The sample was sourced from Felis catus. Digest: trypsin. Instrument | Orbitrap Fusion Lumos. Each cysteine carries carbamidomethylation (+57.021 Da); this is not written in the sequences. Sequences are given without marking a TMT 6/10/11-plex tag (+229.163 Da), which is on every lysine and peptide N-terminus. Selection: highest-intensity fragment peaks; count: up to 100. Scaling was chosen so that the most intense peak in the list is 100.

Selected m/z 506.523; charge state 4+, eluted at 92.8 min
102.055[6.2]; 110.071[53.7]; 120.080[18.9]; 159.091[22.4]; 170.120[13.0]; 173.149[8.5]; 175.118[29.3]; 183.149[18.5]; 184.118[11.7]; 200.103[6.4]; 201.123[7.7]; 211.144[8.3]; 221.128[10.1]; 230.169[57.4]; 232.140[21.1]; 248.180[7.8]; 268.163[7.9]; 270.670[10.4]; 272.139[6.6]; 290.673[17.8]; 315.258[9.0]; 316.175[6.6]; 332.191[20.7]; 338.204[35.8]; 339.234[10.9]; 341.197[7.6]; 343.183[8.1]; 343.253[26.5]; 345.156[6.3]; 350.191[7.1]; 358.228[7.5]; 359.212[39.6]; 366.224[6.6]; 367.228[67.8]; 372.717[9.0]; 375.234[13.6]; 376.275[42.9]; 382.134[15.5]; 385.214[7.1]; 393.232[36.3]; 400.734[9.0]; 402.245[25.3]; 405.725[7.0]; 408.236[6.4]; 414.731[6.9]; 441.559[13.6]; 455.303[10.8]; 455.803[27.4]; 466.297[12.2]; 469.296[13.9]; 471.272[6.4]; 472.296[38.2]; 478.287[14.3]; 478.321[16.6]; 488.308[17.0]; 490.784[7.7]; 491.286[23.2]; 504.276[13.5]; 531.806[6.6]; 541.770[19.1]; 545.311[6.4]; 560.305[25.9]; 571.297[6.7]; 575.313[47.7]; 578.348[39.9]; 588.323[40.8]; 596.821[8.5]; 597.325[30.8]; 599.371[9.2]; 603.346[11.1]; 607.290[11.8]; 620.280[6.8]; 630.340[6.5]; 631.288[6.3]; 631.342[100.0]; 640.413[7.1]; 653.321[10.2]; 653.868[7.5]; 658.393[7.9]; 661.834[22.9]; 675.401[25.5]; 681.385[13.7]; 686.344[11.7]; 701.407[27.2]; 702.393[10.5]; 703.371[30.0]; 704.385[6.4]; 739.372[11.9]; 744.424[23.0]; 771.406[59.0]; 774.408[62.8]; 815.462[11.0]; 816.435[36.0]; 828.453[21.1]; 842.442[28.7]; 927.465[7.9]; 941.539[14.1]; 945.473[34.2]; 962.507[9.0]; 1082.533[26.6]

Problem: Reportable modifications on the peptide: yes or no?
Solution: Modifications to report: none.

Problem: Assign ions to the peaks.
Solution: 175.118 y1; 402.245 y3; 588.323 y4; 701.407 y5; 816.435 y6; 945.473 y7; 1082.533 y8; 541.770 y8++; 367.228 b1; 184.118 b1++; 466.297 b2; 290.673 b3++; 681.385 b4; 341.197 b4++; 828.453 b5; 414.731 b5++; 941.539 b6; 471.272 b6++; 661.834 b9++; 441.559 b9+++; 385.214 y3-NH3; 571.297 y4-NH3; 927.465 y7-H2O; 332.191 b4-H2O++; 405.725 b5-H2O++; 653.321 b9-NH3++; 339.234 a1; 382.134 HED internal; 102.055 Imm-E; 110.071 Imm-H; 120.080 Imm-F; 159.091 Imm-W; 230.169 tag ion

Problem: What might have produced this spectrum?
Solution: HVNTFIHEDIWNIR (prob. 99%)

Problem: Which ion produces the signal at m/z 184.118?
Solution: The ion b1++ gives the peak at m/z 184.118; it corresponds to the first residue (H), charge 2+.

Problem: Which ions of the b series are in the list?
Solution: b1, b2, b3, b4, b5, b6 and b9.